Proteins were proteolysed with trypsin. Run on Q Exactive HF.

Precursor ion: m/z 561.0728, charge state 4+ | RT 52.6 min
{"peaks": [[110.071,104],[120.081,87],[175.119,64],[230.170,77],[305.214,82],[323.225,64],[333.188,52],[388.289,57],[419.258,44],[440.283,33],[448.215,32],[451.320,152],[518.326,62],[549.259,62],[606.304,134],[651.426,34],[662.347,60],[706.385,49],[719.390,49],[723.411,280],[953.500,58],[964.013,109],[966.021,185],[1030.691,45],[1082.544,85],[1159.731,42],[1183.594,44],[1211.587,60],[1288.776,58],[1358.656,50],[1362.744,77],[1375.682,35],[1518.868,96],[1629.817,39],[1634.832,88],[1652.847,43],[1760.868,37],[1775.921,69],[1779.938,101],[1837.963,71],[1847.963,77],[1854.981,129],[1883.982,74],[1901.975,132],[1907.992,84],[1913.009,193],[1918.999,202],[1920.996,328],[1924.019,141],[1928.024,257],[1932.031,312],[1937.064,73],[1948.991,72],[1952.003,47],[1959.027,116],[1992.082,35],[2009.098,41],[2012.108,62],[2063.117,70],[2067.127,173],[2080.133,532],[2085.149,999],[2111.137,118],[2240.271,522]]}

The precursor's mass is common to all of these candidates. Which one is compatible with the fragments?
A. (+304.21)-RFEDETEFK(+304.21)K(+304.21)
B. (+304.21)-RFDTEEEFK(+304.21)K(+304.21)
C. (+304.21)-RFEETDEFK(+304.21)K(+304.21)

B
Ion matches (b and y): 7 for A, 10 for B and 7 for C.

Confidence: very strong
Fragment assignments:
451.320: y1
1030.691: y3
1159.731: y4
1288.776: y5
1518.868: y7
723.411: b3
953.500: b5
1082.544: b6
1211.587: b7
1358.656: b8
706.385: b3-NH3
1183.594: a7
120.081: imm. F
305.214: tag ion